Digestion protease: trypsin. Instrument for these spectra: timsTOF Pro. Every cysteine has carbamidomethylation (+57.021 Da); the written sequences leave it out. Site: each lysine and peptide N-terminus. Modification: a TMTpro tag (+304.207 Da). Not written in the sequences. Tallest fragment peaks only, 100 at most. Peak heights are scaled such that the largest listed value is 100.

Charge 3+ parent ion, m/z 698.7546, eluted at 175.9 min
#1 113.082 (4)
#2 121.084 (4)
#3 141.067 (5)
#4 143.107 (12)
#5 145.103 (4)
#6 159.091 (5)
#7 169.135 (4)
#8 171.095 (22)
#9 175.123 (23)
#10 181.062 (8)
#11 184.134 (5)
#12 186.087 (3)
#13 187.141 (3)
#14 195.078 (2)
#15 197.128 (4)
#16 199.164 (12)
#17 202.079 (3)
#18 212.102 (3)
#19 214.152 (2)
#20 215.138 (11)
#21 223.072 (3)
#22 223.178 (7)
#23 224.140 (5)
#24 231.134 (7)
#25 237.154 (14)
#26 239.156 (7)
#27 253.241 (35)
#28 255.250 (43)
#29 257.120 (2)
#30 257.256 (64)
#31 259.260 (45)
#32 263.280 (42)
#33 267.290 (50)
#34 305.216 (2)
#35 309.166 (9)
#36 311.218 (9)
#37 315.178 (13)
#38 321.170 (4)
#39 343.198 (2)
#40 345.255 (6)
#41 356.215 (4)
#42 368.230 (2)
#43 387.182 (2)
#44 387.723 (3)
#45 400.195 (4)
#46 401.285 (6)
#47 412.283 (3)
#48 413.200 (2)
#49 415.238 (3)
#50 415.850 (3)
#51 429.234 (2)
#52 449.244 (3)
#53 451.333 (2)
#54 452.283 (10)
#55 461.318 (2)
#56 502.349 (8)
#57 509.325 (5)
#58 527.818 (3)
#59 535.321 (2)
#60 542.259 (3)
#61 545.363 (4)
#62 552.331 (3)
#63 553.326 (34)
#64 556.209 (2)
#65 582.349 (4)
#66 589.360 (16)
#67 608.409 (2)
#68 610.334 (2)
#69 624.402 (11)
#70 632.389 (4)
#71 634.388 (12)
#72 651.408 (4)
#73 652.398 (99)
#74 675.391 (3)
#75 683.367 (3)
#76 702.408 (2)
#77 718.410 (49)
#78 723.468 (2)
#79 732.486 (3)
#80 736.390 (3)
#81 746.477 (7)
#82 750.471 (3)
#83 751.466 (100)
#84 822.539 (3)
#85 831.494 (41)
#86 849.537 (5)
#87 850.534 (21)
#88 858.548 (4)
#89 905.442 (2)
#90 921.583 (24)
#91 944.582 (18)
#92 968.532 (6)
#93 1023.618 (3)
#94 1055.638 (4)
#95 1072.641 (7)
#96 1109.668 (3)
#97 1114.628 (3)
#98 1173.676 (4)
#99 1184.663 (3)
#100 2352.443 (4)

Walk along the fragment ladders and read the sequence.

At charge 3+, a precursor m/z of 698.7546 gives a neutral mass of 2093.242 Da.

From the C-terminus, the y series, with water plus one proton (19.018) as its origin:
y(n) 401.285: +382.267 = a gap of unknown composition
y(n) 589.360: +188.075 = possibly G + M, or S + T
y(n) 718.410: +129.050 = E
y(n) 831.494: +113.084 = L/I
y(n) 944.582: +113.088 = L/I
y(n) 1072.641: +128.059 = Q
y(n) 1173.676: +101.035 = T
From the last y ion to the intact peptide (MH+): 920.57 = a gap of unknown composition

The b series goes from the N-terminus, and its starting value is a proton (1.007):
b1 452.283: +451.276 = F with the terminal +304.21
b2 553.326: +101.043 = T
b3 652.398: +99.072 = V
b4 751.466: +99.068 = V
b5 850.534: +99.068 = V
b6 921.583: +71.049 = A

Combined: FTVVVATQLLE[188.075 Da][382.267 Da]. These steps give only the mass of each gap. L = Leu or Ile.

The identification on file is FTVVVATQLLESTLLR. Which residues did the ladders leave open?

Gap 188.075 -> ST (188.080)
Gap 382.267 -> LLR (382.269)
Whole peptide: calculated 2093.242 Da, measured 2093.242.

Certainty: confident
Matched peaks:
- TL-18 internal, 197.13
- TL internal, 215.14
- whole tag, 305.22
- TQL internal, 343.20
- LLE internal, 356.22
- y3, 401.29
- b1, 452.28
- y9-18^2+, 527.82
- b2-18, 535.32
- b2, 553.33
- y5, 589.36
- a3, 624.40
- b3-18, 634.39
- b3, 652.40
- y6, 718.41
- a4, 723.47
- b4, 751.47
- a5, 822.54
- y7, 831.49
- b5, 850.53
- b6, 921.58
- y8, 944.58
- y9, 1072.64
- y10, 1173.68